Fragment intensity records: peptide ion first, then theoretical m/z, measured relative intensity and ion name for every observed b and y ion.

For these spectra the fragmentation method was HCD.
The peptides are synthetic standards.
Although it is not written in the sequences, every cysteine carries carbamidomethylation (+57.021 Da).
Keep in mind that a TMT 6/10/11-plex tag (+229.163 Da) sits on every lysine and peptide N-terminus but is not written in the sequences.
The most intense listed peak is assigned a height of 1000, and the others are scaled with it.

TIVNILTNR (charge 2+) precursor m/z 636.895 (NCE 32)
	175.1190	750 y1
	289.1619	90 y2
	331.2179	690 b1
	390.2096	150 y3
	444.3019	540 b2
	503.2936	200 y4
	543.3704	440 b3
	616.3777	190 y5
	657.4133	1000 b4
	730.4206	370 y6
	770.4974	870 b5
	829.4890	530 y7
	883.5814	570 b6
	942.5731	570 y8
	984.6291	210 b7
	1098.6720	230 b8

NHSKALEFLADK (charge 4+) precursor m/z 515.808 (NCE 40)
	241.1397	180 b2++
	284.6557	200 b3++
	309.1922	630 b4+++
	332.8712	960 b5+++
	344.2131	150 b1
	370.5659	180 b6+++
	376.2757	750 y1
	413.5801	370 b7+++
	462.6029	70 b8+++
	463.2846	230 b4++
	481.2720	110 b2
	491.3027	620 y2
	498.3095	50 y9+++
	498.8032	470 b5++
	555.3452	390 b6++
	562.3398	930 y3
	568.3041	30 b3
	619.8665	1000 b7++
	675.4238	150 y4
	693.4007	190 b8++
	822.4922	40 y5
	925.5620	10 b4
	951.5349	20 y6

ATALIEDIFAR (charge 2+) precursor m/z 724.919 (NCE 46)
	175.1190	930 y1
	246.1561	170 y2
	301.2073	470 b1
	393.2245	170 y3
	402.2550	490 b2
	473.2921	850 b3
	506.3085	930 y4
	586.3762	1000 b4
	621.3355	170 y5
	699.4603	260 b5
	750.3781	40 y6
	828.5028	90 b6
	863.4622	50 y7
	943.5298	410 b7
	976.5462	30 y8
	1047.5834	40 y9
	1056.6139	10 b8
	1148.6310	30 y10
	1274.7194	20 b10

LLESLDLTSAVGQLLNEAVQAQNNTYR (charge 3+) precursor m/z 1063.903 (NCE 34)
	175.1190	250 y1
	338.1823	133 y2
	343.2543	267 b1
	439.2299	133 y3
	456.3383	167 b2
	553.2729	133 y4
	585.3809	233 b3
	667.3158	167 y5
	672.4130	200 b4
	785.4970	183 b5
	795.3744	217 y6
	866.4115	400 y7
	900.5240	1000 b6
	994.4701	450 y8
	1013.6080	500 b7
	1093.5385	267 y9
	1114.6558	250 b8
	1164.5756	317 y10
	1272.7249	250 b10
	1293.6182	200 y11
	1371.7932	267 b11
	1407.6611	300 y12
	1428.8147	100 b12
	1520.7452	200 y13
	1556.8733	133 b13

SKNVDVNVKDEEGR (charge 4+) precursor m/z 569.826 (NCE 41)
	175.1190	210 y1
	232.1404	510 y2
	317.2022	50 b1
	337.7337	50 b2++
	361.1830	190 y3
	394.7552	210 b3++
	444.2894	120 b4++
	481.7589	60 y6++
	490.2256	420 y4
	501.8029	1000 b5++
	531.2931	50 y7++
	551.3370	100 b6++
	558.0168	60 b9+++
	588.3145	30 y8++
	596.3592	290 b10+++
	605.2526	110 y5
	608.3585	290 b7++
	637.8488	360 y9++
	639.3734	150 b11+++
	657.8927	50 b8++
	682.3876	60 b12+++
	695.3622	80 y10++
	701.3947	230 b13+++
	801.9179	30 y12++
	962.5104	50 y6
	1002.5984	70 b5
	1175.6218	30 y8
	1274.6902	40 y9

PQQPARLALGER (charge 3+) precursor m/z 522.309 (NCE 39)
	175.1190	1000 y1
	181.0951	10 y3++
	304.1616	20 y2
	361.1830	180 y3
	407.7483	30 y7++
	454.2692	280 b6++
	455.2816	440 b2
	474.2671	200 y4
	491.7932	140 y9++
	510.8112	50 b7++
	545.3042	340 y5
	546.3298	270 b8++
	555.8226	50 y10++
	583.3401	550 b3
	602.8718	140 b9++
	619.8518	60 y11++
	631.3826	250 b10++
	658.3882	310 y6
	680.3929	70 b4
	695.9039	550 b11++
	751.4300	60 b5
	982.5792	20 y9

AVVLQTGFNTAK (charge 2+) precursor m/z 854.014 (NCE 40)
	301.2073	870 b1
	376.2757	830 y1
	400.2757	1000 b2
	447.3128	240 y2
	499.3441	790 b3
	548.3605	160 y3
	604.8455	30 y9++
	612.4282	390 b4
	662.4034	150 y4
	740.4868	250 b5
	809.4719	90 y5
	841.5345	80 b6
	866.4933	240 y6
	898.5559	80 b7
	967.5410	270 y7
	1045.6244	50 b8
	1095.5996	160 y8
	1159.6672	60 b9
	1208.6836	160 y9
	1260.7150	30 b10
	1307.7521	90 y10
	1406.8204	30 y11

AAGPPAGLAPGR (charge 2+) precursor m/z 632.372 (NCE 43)
	175.1190	500 y1
	232.1404	40 y2
	301.2073	920 b1
	329.1932	660 y3
	369.7165	30 y8++
	372.2444	680 b2
	400.2303	220 y4
	418.2429	90 y9++
	429.2659	1000 b3
	513.3143	70 y5
	526.3187	210 b4
	570.3358	120 y6
	641.3729	100 y7
	694.4086	210 b6
	738.4257	210 y8
	751.4300	700 b7
	835.4785	250 y9
	864.5141	210 b8
	892.4999	260 y10
	935.5512	110 b9
	963.5370	280 y11

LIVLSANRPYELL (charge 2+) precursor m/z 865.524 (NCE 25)
	343.2543	1000 b1
	456.3383	1000 b2
	555.4067	500 b3
	668.4908	500 b4
	743.4350	1000 b11++
	799.9770	1000 b12++
	1274.7103	500 y11